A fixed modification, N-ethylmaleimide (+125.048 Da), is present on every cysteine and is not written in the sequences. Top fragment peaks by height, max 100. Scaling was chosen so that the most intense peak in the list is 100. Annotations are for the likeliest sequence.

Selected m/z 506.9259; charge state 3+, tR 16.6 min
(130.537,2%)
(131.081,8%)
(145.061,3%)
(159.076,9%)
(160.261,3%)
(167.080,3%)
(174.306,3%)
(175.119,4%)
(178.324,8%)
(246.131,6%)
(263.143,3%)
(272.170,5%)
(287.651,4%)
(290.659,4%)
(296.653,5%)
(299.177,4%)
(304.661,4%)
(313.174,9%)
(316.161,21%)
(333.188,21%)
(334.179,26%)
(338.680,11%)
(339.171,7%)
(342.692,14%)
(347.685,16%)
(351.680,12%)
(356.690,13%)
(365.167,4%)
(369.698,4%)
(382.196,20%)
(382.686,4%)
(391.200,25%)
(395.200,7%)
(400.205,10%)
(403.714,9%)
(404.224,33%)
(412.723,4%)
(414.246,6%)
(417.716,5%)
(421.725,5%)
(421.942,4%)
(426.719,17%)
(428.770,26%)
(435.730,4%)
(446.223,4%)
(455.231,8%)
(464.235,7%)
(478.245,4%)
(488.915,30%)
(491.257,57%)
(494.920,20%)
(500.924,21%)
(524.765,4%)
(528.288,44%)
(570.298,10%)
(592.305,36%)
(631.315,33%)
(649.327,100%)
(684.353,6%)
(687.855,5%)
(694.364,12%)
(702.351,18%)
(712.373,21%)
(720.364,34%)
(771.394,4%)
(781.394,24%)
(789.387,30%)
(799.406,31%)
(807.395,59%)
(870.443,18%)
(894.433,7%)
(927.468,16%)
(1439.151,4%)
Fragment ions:
175.119,y1 +R
333.188,y3 +GT
404.224,y4 +A
491.257,y5 +S
246.131,y5++
592.305,y6 +T
296.653,y6++
649.327,y7 +G
720.364,y8 +A
807.395,y9 +S
894.433,y10 +S
631.315,y13++ +RNP
687.855,y14++ +L
145.061,b2 +SG
414.246,b4 +LR
528.288,b5 +N
313.174,b6++ +P
712.373,b7 +S
356.690,b7++
799.406,b8 +S
400.205,b8++
870.443,b9 +A
435.730,b9++
927.468,b10 +G
464.235,b10++
316.161,y3-NH3
287.651,y6-H2O++
702.351,y8-H2O
351.680,y8-H2O++
789.387,y9-H2O
395.200,y9-H2O++
304.661,b6-NH3++
694.364,b7-H2O
347.685,b7-H2O++
781.394,b8-H2O
391.200,b8-H2O++
426.719,b9-H2O++
455.231,b10-H2O++
500.924,precursor-H2O+++
131.081,internal SA-CO
159.076,internal SA
Assignment: SGLRNPSSAGTSAGTR (confidence 99%)
Mods: none | Chemical formula: C59H103N23O24 | Theoretical neutral mass: 1517.7546 Da | Intensity explained: 76% | Cleavages seen: 13 of 15 | Protein: Lon protease homolog, mitochondrial (FGENESH: predicted gene_1.188, A0A0K3C6Q9) | Protein's organism: Rhodotorula toruloides

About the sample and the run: The study's record names Yarrowia lipolytica and Rhodotorula toruloides. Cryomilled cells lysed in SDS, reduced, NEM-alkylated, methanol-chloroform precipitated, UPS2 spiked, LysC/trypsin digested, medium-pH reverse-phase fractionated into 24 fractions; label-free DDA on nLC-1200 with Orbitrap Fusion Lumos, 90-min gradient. Sample details: strain: IFO0880; material: cells; method: label-free data-dependent acquisition, Orbitrap Fusion Lumos. Cleaved with trypsin. Ion dissociation was performed by HCD.